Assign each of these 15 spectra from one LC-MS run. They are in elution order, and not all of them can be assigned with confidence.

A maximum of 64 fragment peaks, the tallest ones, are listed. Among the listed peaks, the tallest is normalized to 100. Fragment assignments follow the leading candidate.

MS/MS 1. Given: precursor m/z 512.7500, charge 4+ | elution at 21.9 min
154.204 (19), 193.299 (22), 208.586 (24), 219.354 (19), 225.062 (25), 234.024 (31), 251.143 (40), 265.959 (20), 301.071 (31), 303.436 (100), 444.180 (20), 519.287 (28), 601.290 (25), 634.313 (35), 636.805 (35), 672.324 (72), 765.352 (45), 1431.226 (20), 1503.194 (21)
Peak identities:
251.143: y4-H2O++
519.287: y4
601.290: b11++
634.313: y5
636.805: b12++
672.324: b13++
765.352: b15++
Interpretation: SRPADESRNSTAAADEKSR, fairly confident, 90%
Theoretical neutral mass: 2046.9679 Da; Precursor mass error: +1.5 ppm; Cleavages seen: 5 of 18; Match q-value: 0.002; Protein match: Uncharacterized protein, isoform C (Dvir\GJ24067, B4M0B7); Species: Drosophila virilis; Precursor neutral mass: 2046.971 Da

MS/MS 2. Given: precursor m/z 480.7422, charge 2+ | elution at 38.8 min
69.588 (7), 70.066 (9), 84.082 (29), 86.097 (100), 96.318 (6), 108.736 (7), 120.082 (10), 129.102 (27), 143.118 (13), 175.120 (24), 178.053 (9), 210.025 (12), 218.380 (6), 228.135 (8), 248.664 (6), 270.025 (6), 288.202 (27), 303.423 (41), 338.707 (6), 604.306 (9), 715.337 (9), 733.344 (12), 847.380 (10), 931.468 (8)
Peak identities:
86.097: immonium L/I
175.120: y1
228.135: b2
288.202: y2
604.306: y5
715.337: y6-H2O
733.344: y6
847.380: y7
Interpretation: INESNDLR, fairly confident, 90%
Theoretical neutral mass: 959.4672 Da; Precursor mass error: +2.7 ppm; Cleavages seen: 5 of 7; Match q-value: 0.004; Protein match: Matrin-type domain-containing protein (Dvir\GJ13247, B4LGL3); Species: Drosophila virilis; Precursor neutral mass: 959.470 Da

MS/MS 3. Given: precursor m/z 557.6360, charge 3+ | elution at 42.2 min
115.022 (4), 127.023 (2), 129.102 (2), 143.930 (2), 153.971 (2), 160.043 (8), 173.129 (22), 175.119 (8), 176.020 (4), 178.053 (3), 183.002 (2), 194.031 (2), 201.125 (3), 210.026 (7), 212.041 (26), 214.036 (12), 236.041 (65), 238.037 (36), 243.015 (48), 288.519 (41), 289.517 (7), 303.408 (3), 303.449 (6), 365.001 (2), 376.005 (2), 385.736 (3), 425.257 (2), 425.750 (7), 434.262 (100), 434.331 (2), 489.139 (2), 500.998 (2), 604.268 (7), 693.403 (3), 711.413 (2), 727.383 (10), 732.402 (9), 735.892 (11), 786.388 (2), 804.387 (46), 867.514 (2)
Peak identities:
173.129: a2
175.119: y1
201.125: b2
385.736: y6++
425.257: y7-H2O++
425.750: y7-NH3++
434.262: y7++
693.403: int(PPTLQR)
727.383: y13-NH3++
735.892: y13++
804.387: b8
867.514: y7
Interpretation: TVSASSRDPPTLQRR, leaning, 75%
Precursor neutral mass: 1669.886 Da

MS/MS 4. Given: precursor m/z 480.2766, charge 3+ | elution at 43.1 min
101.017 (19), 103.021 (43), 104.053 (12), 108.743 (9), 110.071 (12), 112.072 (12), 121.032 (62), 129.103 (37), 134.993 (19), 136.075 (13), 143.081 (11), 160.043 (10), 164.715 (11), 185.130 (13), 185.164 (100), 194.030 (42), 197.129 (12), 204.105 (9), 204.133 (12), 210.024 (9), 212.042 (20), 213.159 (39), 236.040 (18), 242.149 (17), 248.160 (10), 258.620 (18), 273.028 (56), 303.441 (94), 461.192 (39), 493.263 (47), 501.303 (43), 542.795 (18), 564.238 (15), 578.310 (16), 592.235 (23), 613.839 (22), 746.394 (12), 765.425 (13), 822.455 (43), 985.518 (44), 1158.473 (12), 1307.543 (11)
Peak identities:
110.071: immonium H
129.103: y1-H2O
136.075: immonium Y
185.164: a2
204.133: y2
213.159: b2
242.149: int(AAV)
493.263: y9++
542.795: y10++
578.310: y11++
613.839: y12++
765.425: y7
822.455: y8
985.518: y9
Interpretation: VLAAVYGPHQAKGK, confident, 99%
Theoretical neutral mass: 1437.8092 Da; Precursor mass error: -0.9 ppm; Cleavages seen: 7 of 13; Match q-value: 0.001; Protein match: Uncharacterized protein (Dvir\GJ18275, B4M9A1); Species: Drosophila virilis; Precursor neutral mass: 1437.808 Da

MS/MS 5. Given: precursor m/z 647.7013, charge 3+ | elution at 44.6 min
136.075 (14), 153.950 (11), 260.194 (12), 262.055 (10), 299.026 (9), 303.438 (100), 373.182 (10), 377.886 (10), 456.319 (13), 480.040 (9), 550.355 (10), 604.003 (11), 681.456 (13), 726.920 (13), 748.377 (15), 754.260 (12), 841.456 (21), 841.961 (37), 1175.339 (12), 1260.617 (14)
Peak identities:
136.075: immonium Y
260.194: y2
456.319: y4
681.456: y6
748.377: b6
841.456: b15++
841.961: b15++ 13C
1260.617: b11
Interpretation: YEERVAAQQGKPKPVKL, leaning, 80%
Precursor neutral mass: 1940.082 Da

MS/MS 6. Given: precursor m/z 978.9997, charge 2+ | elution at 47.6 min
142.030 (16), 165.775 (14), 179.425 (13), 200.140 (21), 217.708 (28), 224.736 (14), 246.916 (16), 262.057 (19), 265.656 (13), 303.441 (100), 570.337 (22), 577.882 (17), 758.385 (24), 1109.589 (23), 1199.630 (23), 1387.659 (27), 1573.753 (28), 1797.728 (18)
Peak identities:
570.337: b5
758.385: y7
1109.589: y10
1199.630: b10
1387.659: y12
1573.753: y13
Interpretation: LAAKWYDTHLHTSQASK, fairly confident, 90%
Theoretical neutral mass: 1955.9854 Da; Precursor mass error: -0.3 ppm; Cleavages seen: 4 of 16; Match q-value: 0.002; Protein match: Exosome complex exonuclease RRP44 (Dvir\GJ23805, B4LXN5); Species: Drosophila virilis; Precursor neutral mass: 1955.985 Da

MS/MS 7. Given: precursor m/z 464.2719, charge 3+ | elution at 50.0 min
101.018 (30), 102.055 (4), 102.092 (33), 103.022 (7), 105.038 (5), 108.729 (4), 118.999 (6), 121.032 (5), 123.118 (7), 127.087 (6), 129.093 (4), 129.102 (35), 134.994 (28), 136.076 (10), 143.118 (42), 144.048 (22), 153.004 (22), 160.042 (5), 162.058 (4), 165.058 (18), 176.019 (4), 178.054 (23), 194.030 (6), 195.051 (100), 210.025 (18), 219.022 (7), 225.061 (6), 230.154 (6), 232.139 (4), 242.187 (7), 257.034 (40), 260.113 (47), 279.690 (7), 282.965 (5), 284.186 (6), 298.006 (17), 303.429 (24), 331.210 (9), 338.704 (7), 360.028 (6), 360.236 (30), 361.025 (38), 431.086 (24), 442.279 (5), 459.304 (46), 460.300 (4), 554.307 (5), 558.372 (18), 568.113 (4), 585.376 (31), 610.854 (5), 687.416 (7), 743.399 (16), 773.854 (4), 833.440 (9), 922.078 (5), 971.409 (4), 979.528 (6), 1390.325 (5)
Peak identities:
102.055: immonium E
129.102: y1-H2O
136.076: immonium Y
143.118: a2
230.154: y4++
279.690: y5++
360.236: y3
442.279: y4-NH3
459.304: y4
554.307: y9++
558.372: y5
610.854: y10++
687.416: y6
833.440: b7
979.528: y8
Interpretation: GLLKEYEVVGRK, confident, 99%
Theoretical neutral mass: 1389.7980 Da; Precursor mass error: -3.0 ppm; Cleavages seen: 7 of 11; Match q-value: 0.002; Protein match: 60S ribosomal protein L18a (Dvir\GJ20900, B4LQ31); Species: Drosophila virilis; Precursor neutral mass: 1389.794 Da

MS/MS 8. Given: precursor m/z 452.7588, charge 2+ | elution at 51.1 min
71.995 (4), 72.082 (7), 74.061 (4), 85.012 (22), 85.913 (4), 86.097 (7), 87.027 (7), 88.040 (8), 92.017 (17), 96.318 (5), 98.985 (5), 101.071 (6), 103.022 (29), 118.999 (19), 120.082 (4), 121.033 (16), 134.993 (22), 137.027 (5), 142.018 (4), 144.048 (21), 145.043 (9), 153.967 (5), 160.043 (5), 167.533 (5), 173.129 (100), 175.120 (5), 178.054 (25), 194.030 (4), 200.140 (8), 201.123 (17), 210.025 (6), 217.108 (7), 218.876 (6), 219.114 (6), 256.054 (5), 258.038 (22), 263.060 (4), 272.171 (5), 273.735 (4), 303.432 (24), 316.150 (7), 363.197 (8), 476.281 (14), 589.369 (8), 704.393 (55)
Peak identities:
72.082: immonium V
74.061: a1
86.097: immonium L/I
88.040: immonium D
173.129: a2
175.120: y1
201.123: b2
316.150: b3
363.197: y3
476.281: y4
589.369: y5
704.393: y6
Interpretation: TVDLLTSR, leaning, 80%
Precursor neutral mass: 903.503 Da

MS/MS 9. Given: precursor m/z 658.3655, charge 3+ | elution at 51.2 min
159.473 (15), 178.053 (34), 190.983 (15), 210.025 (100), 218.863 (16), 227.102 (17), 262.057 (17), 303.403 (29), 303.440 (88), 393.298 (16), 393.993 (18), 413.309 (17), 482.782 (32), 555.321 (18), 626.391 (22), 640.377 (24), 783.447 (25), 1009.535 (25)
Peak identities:
482.782: y9++
555.321: b5
640.377: y6
783.447: b7
1009.535: b9
Interpretation: RLDAVVEPEPNLGPPKNK, tentative, 60%
Precursor neutral mass: 1972.075 Da

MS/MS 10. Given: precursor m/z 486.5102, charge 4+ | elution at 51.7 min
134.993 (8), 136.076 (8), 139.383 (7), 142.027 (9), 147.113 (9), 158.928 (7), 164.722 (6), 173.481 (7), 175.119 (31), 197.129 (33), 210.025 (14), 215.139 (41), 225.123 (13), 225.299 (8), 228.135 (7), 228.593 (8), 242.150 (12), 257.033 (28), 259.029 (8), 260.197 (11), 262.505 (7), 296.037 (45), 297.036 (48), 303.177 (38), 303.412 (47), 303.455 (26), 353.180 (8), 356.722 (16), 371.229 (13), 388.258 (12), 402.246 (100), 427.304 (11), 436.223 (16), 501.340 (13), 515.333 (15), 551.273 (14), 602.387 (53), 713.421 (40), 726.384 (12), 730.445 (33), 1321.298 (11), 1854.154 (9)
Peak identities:
175.119: y1
303.177: y2
402.246: y3
436.223: b7++
515.333: y4
551.273: b9++
726.384: y6-NH3
Interpretation: KKQEEVEETVNNLVQR, fairly confident, 90%
Theoretical neutral mass: 1942.0120 Da; Precursor mass error: -0.1 ppm; Cleavages seen: 6 of 15; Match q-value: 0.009; Protein match: Uncharacterized protein, isoform A (Dvir\GJ14769, B4MEJ1); Species: Drosophila virilis; Precursor neutral mass: 1942.012 Da

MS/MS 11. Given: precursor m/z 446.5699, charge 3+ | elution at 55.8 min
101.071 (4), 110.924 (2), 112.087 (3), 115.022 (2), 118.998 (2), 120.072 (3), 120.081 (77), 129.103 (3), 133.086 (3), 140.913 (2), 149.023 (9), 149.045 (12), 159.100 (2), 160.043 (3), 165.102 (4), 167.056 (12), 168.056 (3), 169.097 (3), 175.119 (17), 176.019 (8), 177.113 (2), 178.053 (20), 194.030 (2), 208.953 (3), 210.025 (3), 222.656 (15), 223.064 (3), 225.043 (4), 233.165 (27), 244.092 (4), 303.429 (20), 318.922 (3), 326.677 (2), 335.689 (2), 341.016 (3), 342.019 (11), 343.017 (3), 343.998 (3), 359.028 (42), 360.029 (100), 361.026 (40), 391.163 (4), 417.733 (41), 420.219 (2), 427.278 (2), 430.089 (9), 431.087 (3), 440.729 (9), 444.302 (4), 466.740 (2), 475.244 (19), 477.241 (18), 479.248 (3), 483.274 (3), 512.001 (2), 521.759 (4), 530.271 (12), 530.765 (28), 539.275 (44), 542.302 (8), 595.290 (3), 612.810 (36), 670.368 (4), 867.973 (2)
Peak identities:
101.071: immonium Q
112.087: immonium R-NH3
120.081: immonium F
175.119: y1
222.656: y3++
233.165: a2
244.092: int(QD)
391.163: int(FQD)
417.733: y6++
427.278: y3-NH3
444.302: y3
475.244: y7++
530.271: y8-H2O++
530.765: y8-NH3++
539.275: y8++
542.302: y4-NH3
612.810: y9++
670.368: y5-NH3
Interpretation: LFQDFQDLRR, confident, 99%
Theoretical neutral mass: 1336.6888 Da; Precursor mass error: -0.7 ppm; Cleavages seen: 6 of 9; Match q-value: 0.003; Protein match: DNA helicase (Dvir\GJ10883, B4M466); Species: Drosophila virilis; Precursor neutral mass: 1336.688 Da

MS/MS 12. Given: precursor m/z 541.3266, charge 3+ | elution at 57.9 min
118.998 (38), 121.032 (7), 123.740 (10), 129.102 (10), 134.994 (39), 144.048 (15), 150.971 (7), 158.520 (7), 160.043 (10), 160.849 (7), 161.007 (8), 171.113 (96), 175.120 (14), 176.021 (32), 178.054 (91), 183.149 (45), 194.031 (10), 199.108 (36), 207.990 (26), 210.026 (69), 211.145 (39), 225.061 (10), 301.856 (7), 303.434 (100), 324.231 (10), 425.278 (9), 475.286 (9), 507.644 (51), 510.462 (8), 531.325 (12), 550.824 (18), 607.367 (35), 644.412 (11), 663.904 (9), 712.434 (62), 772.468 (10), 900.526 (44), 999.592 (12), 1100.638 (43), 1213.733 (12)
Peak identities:
171.113: a2
175.120: y1
199.108: b2
324.231: int(PLL)
425.278: int(PLLT)
507.644: y13+++
531.325: y4
550.824: y9++
607.367: y10++
644.412: y5
663.904: y11++
712.434: y12++
772.468: y6
900.526: y7
999.592: y8
1100.638: y9
1213.733: y10
Interpretation: TPPLLTVQQIKVER, confident, 99%
Theoretical neutral mass: 1620.9563 Da; Precursor mass error: +1.0 ppm; Cleavages seen: 11 of 13; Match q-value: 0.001; Protein match: Serine/arginine repetitive matrix protein 2 (Dvir\GJ13409, B4LBE3); Species: Drosophila virilis; Precursor neutral mass: 1620.958 Da

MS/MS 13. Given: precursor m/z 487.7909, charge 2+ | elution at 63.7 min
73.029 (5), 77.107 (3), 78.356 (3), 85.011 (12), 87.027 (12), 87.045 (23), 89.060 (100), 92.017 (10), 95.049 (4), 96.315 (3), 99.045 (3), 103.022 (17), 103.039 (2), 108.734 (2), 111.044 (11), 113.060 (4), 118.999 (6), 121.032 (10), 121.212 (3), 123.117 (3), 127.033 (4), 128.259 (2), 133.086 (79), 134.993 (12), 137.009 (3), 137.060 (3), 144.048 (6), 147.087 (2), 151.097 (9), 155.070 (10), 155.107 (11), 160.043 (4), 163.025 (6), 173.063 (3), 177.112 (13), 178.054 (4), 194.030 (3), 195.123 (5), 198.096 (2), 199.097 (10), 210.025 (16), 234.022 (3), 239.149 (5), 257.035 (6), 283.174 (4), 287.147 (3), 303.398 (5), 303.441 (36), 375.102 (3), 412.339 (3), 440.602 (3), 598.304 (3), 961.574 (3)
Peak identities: -
Interpretation: unassigned
Precursor neutral mass: 973.567 Da

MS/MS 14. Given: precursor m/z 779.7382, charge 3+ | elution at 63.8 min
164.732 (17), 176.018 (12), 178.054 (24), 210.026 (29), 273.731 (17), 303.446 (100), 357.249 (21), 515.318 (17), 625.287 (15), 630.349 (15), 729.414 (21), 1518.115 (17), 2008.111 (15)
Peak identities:
357.249: y3
515.318: y5
625.287: b11++
630.349: y6
729.414: y7
Interpretation: IGTFTDKQNEDLFVVDASPLK, fairly confident, 90%
Theoretical neutral mass: 2336.1900 Da; Precursor mass error: +1.2 ppm; Cleavages seen: 5 of 20; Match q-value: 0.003; Protein match: Ribosome biogenesis protein NOP53 (Dvir\GJ15381, B4MD84); Species: Drosophila virilis; Precursor neutral mass: 2336.193 Da

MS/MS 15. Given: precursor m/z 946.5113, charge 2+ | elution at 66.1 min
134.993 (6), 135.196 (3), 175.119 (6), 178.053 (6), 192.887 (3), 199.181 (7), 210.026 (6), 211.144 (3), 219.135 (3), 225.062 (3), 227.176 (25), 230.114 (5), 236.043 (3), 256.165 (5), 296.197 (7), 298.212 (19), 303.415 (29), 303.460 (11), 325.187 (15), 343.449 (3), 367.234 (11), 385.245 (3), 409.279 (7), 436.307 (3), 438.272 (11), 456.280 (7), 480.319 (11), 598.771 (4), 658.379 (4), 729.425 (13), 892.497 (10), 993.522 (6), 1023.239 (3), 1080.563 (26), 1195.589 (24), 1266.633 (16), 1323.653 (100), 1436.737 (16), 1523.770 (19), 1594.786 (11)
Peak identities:
175.119: y1
199.181: a2
227.176: b2
230.114: int(AAS)
256.165: int(LAA)
298.212: b3
438.272: b5-H2O
456.280: b5
658.379: y5
729.425: y6
892.497: y7
993.522: y8
1080.563: y9
1195.589: y10
1266.633: y11
1323.653: y12
1436.737: y13
1523.770: y14
1594.786: y15
Interpretation: LLAASIGADSTYAQLLER, confident, 99%
Theoretical neutral mass: 1891.0051 Da; Precursor mass error: +1.6 ppm; Cleavages seen: 13 of 17; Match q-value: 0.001; Protein match: Exosome complex exonuclease RRP44 (Dvir\GJ23805, B4LXN5); Species: Drosophila virilis; Precursor neutral mass: 1891.008 Da

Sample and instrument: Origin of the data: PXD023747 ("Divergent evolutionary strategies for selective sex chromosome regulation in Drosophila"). This sample is of Drosophila virilis origin. Sample details: treatment: FLAG-only control pull-down; extract: anti-FLAG affinity purification, on-bead tryptic digest. The peptides result from digestion with trypsin. Acquisition details: instrument Q Exactive HF, fragmentation HCD.